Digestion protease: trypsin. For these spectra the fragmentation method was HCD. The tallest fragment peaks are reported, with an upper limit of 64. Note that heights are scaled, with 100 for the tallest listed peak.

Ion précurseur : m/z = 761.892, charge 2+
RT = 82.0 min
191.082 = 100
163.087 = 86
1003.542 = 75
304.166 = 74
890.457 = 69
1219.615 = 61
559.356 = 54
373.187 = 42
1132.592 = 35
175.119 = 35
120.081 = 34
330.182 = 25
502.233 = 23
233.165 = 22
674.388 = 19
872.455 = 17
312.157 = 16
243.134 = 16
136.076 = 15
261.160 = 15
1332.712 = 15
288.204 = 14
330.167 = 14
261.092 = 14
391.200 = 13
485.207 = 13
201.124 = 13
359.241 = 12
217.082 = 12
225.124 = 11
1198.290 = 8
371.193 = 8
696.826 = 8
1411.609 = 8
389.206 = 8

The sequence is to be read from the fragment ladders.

From precursor m/z 761.892 and charge 2+, the neutral mass comes to 1521.769 Da.

y series, reading in from the C-terminus, initial value water plus a proton (19.018):
y1 175.119: +156.101 = R
y2 288.204: +113.085 = L/I
y3 359.241: +71.037 = A
y5 559.356: +200.115 = possibly L/I + S, or T + V
y6 674.388: +115.032 = D
y8 890.457: +216.069 = possibly D + T, or E + S
y9 1003.542: +113.085 = L/I
y10 1132.592: +129.050 = E
y11 1219.615: +87.023 = S
y12 1332.712: +113.097 = L/I
Whole peptide (MH+) minus the last y ion: 190.06 = F with the terminal +43.01

Here is the b series, read from the N-terminus and starting from a proton (1.007):
b1 191.082: +190.075 = F with the terminal +43.01
b2 304.166: +113.084 = L/I
b3 391.200: +87.034 = S

These singly charged ions give only part of the sequence: [+43.0058]-FLSEL<216.069>D<200.115>ALR. Each L may be isoleucine.

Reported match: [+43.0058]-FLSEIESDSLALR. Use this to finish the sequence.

- ES: calculated 216.075, observed 216.069
- SL: calculated 200.116, observed 200.115
The peptide's calculated mass is 1521.767 Da.

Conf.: 0.99
Fragment ions:
120.081	imm F
163.087	a1
175.119	y1
191.082	b1
201.124	internal LS
217.082	internal SE
225.124	internal EI-H2O
243.134	internal EI
288.204	y2
304.166	b2
312.157	internal LSE-H2O
330.167	internal LSE
359.241	y3
373.187	b3-H2O
391.200	b3
502.233	b4-H2O
559.356	y5
674.388	y6
872.455	y8-H2O
890.457	y8
1003.542	y9
1132.592	y10
1219.615	y11
1332.712	y12